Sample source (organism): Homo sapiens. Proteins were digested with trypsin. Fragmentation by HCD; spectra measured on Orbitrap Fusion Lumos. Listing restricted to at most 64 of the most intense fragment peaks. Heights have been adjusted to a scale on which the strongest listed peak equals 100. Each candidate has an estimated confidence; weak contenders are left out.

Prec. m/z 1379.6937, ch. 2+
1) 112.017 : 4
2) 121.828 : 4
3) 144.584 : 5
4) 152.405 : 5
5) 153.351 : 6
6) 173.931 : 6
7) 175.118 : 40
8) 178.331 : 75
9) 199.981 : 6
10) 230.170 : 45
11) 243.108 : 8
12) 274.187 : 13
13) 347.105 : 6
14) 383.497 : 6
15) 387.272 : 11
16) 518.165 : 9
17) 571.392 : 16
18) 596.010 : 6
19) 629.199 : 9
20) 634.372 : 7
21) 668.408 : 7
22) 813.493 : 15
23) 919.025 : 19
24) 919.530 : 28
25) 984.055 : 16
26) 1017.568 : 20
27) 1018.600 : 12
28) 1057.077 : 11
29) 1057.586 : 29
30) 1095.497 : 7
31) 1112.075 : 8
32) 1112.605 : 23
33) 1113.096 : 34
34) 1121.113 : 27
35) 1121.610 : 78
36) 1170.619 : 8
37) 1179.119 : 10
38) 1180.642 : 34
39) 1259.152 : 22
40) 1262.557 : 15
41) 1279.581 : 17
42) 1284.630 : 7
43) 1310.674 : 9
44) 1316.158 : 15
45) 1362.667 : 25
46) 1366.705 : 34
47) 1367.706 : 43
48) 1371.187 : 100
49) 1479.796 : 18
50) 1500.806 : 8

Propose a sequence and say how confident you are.
QNC(+57.02)DQFEK(+229.16)LGEYGFQNALIVR
Chance of being right: 0.99

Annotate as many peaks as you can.
m/z 175.118: y1
m/z 274.187: y2
m/z 387.272: y3
m/z 571.392: y5
m/z 813.493: y7
m/z 1017.568: y9
m/z 1180.642: y10
m/z 1366.705: y12
m/z 1479.796: y13
m/z 919.025: y14(2+)
m/z 1057.077: y16(2+)
m/z 1121.113: y17(2+)
m/z 243.108: b2
m/z 518.165: b4
m/z 1279.581: b8
m/z 668.408: y6-NH3
m/z 1112.605: y17-NH3(2+)
m/z 629.199: b5-NH3
m/z 1262.557: b8-NH3
m/z 1371.187: precursor-NH3(2+)
m/z 634.372: FEK(+229.16) internal
m/z 230.170: tag ion
m/z 919.530: y14(2+)+i
m/z 1367.706: y12+i

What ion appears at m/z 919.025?
Ion y14(2+) is the peak at m/z 919.025: the last 14 residues (KLGEYGFQNALIVR), charge 2+.

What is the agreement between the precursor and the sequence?
With a calculated m/z of 1379.6946, the error comes to -0.7 ppm.

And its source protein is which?
Albumin (ALB, P02769, Bos taurus), residues 413 to 433.